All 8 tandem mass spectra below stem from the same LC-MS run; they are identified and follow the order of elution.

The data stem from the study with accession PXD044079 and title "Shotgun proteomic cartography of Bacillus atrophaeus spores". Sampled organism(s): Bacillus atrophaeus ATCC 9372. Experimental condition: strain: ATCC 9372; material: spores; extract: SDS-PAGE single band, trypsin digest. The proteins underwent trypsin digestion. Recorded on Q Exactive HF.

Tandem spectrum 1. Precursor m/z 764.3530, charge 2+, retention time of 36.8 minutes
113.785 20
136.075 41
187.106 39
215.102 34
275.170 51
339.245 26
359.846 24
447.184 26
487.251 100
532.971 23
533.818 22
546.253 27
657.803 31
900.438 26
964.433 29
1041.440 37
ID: DVYSVSM(ox)KDPDQK - 90%
Mods: oxidation on M7
Mass error: -0.5 ppm
Intensity explained: 74%
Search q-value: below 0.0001
Protein match: Spore membrane component (BATR1942_09340, A0ABM5LYI6)
Fragment ions:
ion	m/z
Y immonium	136.075
a2+	187.106
b2+	215.102
y2+	275.170
b4-H2O+	447.184
y4+	487.251
b5-H2O+	546.253
y8-CH4SO+	900.438
y8+	964.433
b9+	1041.440

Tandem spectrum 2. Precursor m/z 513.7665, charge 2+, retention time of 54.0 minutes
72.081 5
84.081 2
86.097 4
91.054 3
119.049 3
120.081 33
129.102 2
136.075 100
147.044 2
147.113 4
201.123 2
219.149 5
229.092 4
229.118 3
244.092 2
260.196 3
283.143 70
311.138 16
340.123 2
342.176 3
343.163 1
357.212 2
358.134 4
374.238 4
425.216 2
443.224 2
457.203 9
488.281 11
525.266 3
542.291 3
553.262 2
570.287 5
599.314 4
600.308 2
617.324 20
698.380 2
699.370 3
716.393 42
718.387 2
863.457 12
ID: YFVENNIK - 99%
Mods: none
Mass error: +0.2 ppm
Intensity explained: 92%
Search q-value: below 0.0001
Protein match: Glucose-1-dehydrogenase (BATR1942_20675, A0ABM5M4J9)
Fragment ions:
ion	m/z
V immonium	72.081
K-NH3 immonium	84.081
L/I immonium	86.097
F immonium	120.081
y1-H2O+	129.102
Y immonium	136.075
y1+	147.113
int(VE-CO)	201.123
int(NN)	229.092
int(VE)	229.118
int(EN)	244.092
y2+	260.196
a2+	283.143
b2+	311.138
int(ENN-H2O)	340.123
int(NNI)	342.176
int(VEN)	343.163
y3-NH3+	357.212
int(ENN)	358.134
y3+	374.238
int(VENN)	457.203
y4+	488.281
y5-H2O+	599.314
y5+	617.324
y6-H2O+	698.380
y6-NH3+	699.370
y6+	716.393
y7+	863.457

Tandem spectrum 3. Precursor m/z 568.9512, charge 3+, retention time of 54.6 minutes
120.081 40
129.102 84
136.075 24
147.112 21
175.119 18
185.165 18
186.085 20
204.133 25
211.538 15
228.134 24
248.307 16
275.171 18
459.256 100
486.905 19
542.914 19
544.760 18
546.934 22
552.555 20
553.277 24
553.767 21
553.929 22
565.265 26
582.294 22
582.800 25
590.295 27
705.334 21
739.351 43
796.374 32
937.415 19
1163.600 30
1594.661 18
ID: INAENPSKNFMPSAGK - 99%
Mods: none
Mass error: +1.0 ppm
Intensity explained: 63%
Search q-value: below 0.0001
Protein match: Biotin carboxylase (BATR1942_10485, A0ABN3ZAQ7)
Fragment ions:
ion	m/z
F immonium	120.081
y1-H2O+	129.102
y1+	147.112
int(NA)	186.085
y2+	204.133
b2+	228.134
y3+	275.171
y5+	459.256
y11++	582.294
y11++ iso1	582.800
y6+	590.295
int(PSKNFM)	705.334
y14++	739.351
y15++	796.374
y11+	1163.600

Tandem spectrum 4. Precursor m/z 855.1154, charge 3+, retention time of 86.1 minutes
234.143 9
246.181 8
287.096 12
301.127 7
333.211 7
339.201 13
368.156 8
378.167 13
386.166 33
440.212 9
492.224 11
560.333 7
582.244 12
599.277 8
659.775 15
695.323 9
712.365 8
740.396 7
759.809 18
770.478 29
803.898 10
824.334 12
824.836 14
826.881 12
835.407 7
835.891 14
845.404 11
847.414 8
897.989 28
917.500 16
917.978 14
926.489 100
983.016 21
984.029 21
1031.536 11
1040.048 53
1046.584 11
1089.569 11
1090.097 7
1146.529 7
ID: VGNDVNIGPFAHIRPESTIGNEVK - 90%
Mods: none
Mass error: +2.1 ppm
Intensity explained: 54%
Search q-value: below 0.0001
Protein match: Bifunctional protein GlmU (glmU, A0ABM5M3B8)
Fragment ions:
ion	m/z
y2+	246.181
int(GND)	287.096
b4-H2O+	368.156
b4+	386.166
b6-NH3+	582.244
b6+	599.277
b7-NH3+	695.323
b7+	712.365
y13++	740.396
y16++	897.989
y17-NH3++	917.978
y17++	926.489
y18++	983.016
y19-NH3++	1031.536
y19++	1040.048
y20++	1089.569

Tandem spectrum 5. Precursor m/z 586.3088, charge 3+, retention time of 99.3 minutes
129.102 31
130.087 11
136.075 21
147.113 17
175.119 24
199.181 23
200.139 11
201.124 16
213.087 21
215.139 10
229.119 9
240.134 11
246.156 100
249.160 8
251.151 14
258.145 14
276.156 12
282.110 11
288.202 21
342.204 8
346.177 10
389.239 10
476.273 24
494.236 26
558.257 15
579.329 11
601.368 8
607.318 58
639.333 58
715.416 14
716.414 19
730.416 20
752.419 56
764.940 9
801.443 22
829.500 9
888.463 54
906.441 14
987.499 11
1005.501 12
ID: LHQDLPDSVLYSLEK - 99%
Mods: none
Mass error: +0.1 ppm
Intensity explained: 52%
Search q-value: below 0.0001
Protein match: Hydrolase (BATR1942_13555, A0ABM5M0S5)
Fragment ions:
ion	m/z
y1-H2O+	129.102
y1-NH3+	130.087
Y immonium	136.075
y1+	147.113
int(SL)	201.124
int(PD)	213.087
int(DL)	229.119
b2+	251.151
y2-H2O+	258.145
y2+	276.156
y3+	389.239
y4+	476.273
b4+	494.236
a5+	579.329
b5+	607.318
y5+	639.333
y6+	752.419
b8+	906.441
b9-H2O+	987.499
b9+	1005.501

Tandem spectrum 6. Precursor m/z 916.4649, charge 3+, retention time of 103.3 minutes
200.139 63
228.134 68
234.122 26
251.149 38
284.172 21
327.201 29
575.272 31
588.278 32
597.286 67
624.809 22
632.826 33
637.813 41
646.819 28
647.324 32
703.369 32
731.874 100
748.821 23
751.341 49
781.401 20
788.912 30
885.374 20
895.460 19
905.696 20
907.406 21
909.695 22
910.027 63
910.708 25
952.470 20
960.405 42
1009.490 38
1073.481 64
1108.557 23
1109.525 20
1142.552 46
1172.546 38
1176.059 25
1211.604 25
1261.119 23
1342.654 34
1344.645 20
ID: NIVAYHEAGHTVIGLVLDEADM(ox)VHK - 90%
Mods: oxidation on M22
Mass error: -0.7 ppm
Intensity explained: 55%
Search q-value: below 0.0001
Protein match: ATP-dependent zinc metalloprotease FtsH (ftsH, A0ABN3ZFS3)
Fragment ions:
ion	m/z
a2+	200.139
b2+	228.134
y2+	284.172
b3+	327.201
b11-H2O++	588.278
b11++	597.286
b12-H2O++	637.813
b12++	646.819
b12++ iso1	647.324
b13++	703.369
b14++	731.874
y18-NH3++	952.470
y8+	960.405
y9-CH4SO+	1009.490
y9+	1073.481
y10-CH4SO+	1108.557
y10+	1172.546
y12+	1342.654

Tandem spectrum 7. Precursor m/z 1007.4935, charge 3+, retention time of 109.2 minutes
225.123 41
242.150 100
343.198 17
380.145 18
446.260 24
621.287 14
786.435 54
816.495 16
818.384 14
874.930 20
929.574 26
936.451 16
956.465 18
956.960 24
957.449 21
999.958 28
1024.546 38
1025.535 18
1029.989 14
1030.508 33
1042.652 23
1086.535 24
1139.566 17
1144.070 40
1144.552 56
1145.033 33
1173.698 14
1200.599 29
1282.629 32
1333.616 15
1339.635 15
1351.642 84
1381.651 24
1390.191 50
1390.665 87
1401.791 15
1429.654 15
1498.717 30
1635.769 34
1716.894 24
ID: LQTDYIDLFYIHFPDDHTPKDEAVK - 99%
Mods: none
Mass error: -0.6 ppm
Intensity explained: 62%
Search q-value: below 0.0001
Protein match: IolS (BATR1942_17900, A0ABM5M2W5)
Fragment ions:
ion	m/z
b2-NH3+	225.123
b2+	242.150
b3+	343.198
int(TDY)	380.145
y4+	446.260
b5+	621.287
y7+	786.435
y14++	818.384
y15++	874.930
y16++	956.465
y16++ iso1	956.960
y9+	1024.546
y17++	1029.989
y18++	1086.535
y10+	1139.566
y19++	1144.070
y20++	1200.599
y12-H2O+	1333.616
y22++	1339.635
y12+	1351.642
y23-NH3++	1381.651
y23++	1390.191
y13+	1498.717
y14+	1635.769

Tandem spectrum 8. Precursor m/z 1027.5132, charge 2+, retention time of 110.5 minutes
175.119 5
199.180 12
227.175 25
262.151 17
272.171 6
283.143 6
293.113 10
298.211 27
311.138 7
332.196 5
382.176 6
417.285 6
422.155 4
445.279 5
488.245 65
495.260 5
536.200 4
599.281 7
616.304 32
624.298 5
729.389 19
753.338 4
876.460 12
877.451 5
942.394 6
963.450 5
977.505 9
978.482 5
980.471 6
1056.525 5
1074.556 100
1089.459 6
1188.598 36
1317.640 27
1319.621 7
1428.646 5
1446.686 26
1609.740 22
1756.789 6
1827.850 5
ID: LLAFYEENPTFIQPESR - 99%
Mods: none
Mass error: -1.9 ppm
Intensity explained: 90%
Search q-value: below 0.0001
Protein match: Methionine--tRNA ligase (metG, A0ABM5M3D2)
Fragment ions:
ion	m/z
y1+	175.119
a2+	199.180
b2+	227.175
y2+	262.151
int(FY-CO)	283.143
int(YE)	293.113
b3+	298.211
int(FY)	311.138
int(LAF)	332.196
int(AFY)	382.176
a4+	417.285
int(YEE)	422.155
b4+	445.279
y4+	488.245
int(LAFY)	495.260
int(YEEN)	536.200
y5-NH3+	599.281
y5+	616.304
y6+	729.389
y7+	876.460
b8-NH3+	963.450
y8+	977.505
b8+	980.471
y9+	1074.556
y10+	1188.598
y11+	1317.640
y12+	1446.686
y13+	1609.740
y15+	1827.850